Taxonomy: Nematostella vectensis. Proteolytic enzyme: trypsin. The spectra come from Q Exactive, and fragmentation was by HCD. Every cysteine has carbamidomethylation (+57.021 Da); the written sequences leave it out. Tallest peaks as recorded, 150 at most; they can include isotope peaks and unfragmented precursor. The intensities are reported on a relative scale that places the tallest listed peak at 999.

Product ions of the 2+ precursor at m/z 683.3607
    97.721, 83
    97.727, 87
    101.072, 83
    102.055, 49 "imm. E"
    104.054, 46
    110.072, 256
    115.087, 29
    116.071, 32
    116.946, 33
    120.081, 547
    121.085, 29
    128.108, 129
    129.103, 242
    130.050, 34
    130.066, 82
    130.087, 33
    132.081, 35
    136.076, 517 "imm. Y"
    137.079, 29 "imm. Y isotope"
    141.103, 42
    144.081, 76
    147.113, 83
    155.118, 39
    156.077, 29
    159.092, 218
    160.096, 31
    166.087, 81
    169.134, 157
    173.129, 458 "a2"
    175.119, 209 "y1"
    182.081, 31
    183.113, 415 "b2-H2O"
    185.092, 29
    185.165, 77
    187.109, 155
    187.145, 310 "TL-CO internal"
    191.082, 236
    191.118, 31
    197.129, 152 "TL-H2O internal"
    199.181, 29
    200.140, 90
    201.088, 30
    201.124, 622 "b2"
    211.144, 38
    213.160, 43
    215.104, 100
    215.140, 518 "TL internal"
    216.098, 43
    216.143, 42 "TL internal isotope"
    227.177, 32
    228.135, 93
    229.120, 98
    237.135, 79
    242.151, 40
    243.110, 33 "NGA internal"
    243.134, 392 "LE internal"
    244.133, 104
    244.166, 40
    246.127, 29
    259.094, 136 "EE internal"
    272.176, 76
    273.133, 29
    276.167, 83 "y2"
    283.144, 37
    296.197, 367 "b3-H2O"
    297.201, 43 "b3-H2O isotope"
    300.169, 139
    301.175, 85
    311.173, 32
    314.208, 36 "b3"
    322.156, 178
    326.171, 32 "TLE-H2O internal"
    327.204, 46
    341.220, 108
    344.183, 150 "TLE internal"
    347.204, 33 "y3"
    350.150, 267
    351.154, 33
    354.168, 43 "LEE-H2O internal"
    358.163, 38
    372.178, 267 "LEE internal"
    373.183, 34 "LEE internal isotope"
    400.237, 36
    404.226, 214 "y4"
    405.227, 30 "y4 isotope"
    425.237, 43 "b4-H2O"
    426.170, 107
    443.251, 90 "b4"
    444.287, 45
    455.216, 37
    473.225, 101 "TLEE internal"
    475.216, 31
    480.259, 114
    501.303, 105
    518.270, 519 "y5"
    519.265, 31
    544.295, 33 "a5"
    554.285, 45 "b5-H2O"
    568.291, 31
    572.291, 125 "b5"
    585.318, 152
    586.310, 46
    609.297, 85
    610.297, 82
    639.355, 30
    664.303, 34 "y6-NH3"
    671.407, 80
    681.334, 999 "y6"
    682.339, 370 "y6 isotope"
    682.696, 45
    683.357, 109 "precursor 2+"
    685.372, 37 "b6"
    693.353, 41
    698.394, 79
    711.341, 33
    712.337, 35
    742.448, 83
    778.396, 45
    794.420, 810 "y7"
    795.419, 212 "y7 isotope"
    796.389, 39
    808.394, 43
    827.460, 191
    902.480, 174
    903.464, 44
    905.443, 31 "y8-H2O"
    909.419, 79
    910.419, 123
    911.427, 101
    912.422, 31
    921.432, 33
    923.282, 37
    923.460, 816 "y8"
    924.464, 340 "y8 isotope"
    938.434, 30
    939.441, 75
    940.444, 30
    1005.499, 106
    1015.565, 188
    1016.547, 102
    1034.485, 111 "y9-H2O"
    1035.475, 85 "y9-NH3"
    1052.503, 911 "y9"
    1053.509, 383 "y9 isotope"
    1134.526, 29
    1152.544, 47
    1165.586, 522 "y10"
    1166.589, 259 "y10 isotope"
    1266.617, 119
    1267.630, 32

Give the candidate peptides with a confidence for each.
VTLEELYNGATR
Confidence: very high, 99%

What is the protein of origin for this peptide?
DnaJ homolog subfamily A member 1 (NEMVEDRAFT_v1g241689, A7RZ26), residues 114 to 125.

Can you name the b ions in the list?
b2, b3, b4, b5 and b6.

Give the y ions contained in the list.
y1, y2, y3, y4, y5, y6, y7, y8, y9 and y10.